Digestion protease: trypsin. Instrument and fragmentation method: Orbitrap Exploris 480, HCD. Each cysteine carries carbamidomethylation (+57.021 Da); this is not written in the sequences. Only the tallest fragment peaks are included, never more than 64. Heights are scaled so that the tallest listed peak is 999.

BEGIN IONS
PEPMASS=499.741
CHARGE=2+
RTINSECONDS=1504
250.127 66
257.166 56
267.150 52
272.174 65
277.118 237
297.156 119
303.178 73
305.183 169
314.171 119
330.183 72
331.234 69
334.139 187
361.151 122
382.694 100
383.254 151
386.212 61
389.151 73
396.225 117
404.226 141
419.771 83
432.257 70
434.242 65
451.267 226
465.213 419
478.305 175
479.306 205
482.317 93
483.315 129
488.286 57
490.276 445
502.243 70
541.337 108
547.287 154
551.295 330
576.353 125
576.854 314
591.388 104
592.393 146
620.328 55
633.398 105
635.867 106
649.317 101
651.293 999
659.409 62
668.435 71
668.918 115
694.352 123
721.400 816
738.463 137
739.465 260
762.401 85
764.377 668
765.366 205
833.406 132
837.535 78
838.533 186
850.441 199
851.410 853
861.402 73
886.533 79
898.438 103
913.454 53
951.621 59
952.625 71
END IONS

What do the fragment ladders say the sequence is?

At charge 2+, a precursor m/z of 499.741 gives a neutral mass of 997.467 Da.

We read the y series from the C-terminus, starting from water plus a proton (19.018):
y(n) 305.183: +286.165 = a gap (residues unknown)
y(n) 465.213: +160.030 = C(+57.02)
y(n) 651.293: +186.080 = W
y(n) 764.377: +113.084 = L/I
y(n) 851.410: +87.033 = S
Remaining mass between the last y ion and MH+: 147.06 = F

These steps get as far as FSLWC<gap 286.165>, leaving the gaps open. Any L could be I.

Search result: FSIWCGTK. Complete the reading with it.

GTK accounts for the 286.165 gap (calc. 286.164).
Calculated mass 997.469 Da; observed 997.467 Da.

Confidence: 99%
Peak labels:
y3: 305.18
b3-H2O: 330.18
y6²⁺: 382.69
y4: 465.21
y5: 651.29
y6: 764.38
y7-H2O: 833.41
y7: 851.41
Looks chimeric with: FEGLFTGAR, 2+, precursor 499.26. Ions: b2 277.12, y3 303.18, b3 334.14, y4 404.23, y5 551.30, y7 721.40, y8 850.44